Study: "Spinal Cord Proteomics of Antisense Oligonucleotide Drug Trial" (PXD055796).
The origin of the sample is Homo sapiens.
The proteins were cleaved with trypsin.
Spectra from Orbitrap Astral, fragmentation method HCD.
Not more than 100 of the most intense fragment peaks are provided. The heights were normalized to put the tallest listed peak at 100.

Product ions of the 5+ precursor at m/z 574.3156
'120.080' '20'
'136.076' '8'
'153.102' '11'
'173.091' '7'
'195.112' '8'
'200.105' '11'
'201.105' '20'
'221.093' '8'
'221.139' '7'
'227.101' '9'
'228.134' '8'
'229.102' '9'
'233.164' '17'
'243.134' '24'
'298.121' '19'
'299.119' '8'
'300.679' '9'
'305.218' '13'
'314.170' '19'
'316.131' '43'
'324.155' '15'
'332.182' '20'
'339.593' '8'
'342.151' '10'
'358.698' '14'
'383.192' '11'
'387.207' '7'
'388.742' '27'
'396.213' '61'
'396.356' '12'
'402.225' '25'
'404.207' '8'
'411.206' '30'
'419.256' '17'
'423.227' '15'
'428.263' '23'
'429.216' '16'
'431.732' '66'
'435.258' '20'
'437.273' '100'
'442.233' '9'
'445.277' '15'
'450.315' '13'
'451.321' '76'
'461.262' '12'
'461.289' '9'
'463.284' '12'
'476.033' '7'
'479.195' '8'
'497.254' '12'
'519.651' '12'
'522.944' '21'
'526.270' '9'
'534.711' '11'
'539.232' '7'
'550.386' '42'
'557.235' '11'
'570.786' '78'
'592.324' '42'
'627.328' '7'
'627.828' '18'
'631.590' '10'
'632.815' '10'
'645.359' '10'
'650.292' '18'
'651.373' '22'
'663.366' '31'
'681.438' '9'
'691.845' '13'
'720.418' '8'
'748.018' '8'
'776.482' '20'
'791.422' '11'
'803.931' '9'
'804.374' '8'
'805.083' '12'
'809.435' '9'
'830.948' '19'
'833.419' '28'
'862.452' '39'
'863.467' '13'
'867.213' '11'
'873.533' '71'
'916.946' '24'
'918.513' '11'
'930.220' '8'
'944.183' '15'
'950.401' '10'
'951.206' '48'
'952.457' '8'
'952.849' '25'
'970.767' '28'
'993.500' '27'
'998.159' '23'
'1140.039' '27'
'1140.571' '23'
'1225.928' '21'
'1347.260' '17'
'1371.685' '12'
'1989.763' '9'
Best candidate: (+304.21)-GTEAAGAMFLEAIPMSIPPEVK(+304.21) [near certain, 99%]
Monoisotopic mass: 2866.5470 Da
Mass error: -1.9 ppm
Bond coverage: 12 of 21
From protein: Alpha-1-antitrypsin (SERPINA1, P01009)
Protein's organism: Homo sapiens
Measured neutral mass: 2866.542 Da
Annotated peaks: y1 +K(+304.21) (451.32) | y2 +V (550.39) | y4 +PE (776.48) | y4²⁺ (388.74) | y5 +P (873.53) | y5²⁺ (437.27) | y9²⁺ (651.37) | b2 +(+304.21)-GT (463.28) | b3 +E (592.32) | b4 +A (663.37) | b6 +AG (791.42) | b7 +A (862.45) | b8 +M (993.50) | b9 +F (1140.57) | y5-H2O²⁺ (428.26) | b2-H2O (445.28) | b4-H2O (645.36) | AAG internal (200.11) | PMS-H2O internal (298.12) | LEA internal (314.17) | PMS internal (316.13) | PPE internal (324.16) | IPMS internal (429.22) | PMSIP internal (526.27) | Imm-F (120.08)